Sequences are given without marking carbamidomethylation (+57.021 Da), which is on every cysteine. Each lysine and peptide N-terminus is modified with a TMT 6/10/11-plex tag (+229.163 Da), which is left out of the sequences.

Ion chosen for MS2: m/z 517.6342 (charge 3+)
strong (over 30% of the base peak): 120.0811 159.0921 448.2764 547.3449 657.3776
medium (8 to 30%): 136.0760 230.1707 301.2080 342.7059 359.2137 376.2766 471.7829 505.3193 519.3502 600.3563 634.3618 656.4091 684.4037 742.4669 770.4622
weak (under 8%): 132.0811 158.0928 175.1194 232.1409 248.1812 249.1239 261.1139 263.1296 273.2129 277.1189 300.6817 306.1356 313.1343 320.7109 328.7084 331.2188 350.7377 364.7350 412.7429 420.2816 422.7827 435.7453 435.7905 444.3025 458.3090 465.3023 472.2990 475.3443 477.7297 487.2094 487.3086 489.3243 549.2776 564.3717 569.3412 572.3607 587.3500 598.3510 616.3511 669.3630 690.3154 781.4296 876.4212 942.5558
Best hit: EIQGLFEEK
Assignment confidence: confident, 99%
PTMs: only the fixed ones; Formula: C65[13C]8H117N13[15N]2O21; Monoisotopic mass: 1549.8758 Da; Precursor mass error: +3.2 ppm; Share of listed intensity explained: 32%; Bonds covered: 8 of 8; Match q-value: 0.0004; Protein: Microtubule-associated protein 2 (Map2, P20357); Protein's organism: Mus musculus; Precursor neutral mass: 1549.881 Da; Order not shown by the fragments: none
Identified fragments:
b4 657.3776
immonium F 120.0811
intact tag 230.1707
y1 376.2766
y2 505.3193
b3 600.3563
y3 634.3618
b1 359.2137
b5 770.4622
a5 742.4669
y4 781.4296
b2 472.2990
y3-H2O 616.3511
y2-H2O 487.3086
a1 331.2188
a2 444.3025
a3 572.3607

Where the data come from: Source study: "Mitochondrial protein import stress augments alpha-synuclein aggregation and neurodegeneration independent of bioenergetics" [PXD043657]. Derived from Mus musculus. Sample details: material: spinal cord, Triton X-100 insoluble fraction; extract: 0.5% Triton X-100 insoluble fraction. The peptides come from proteins digested with trypsin. MS used: Orbitrap Fusion Lumos.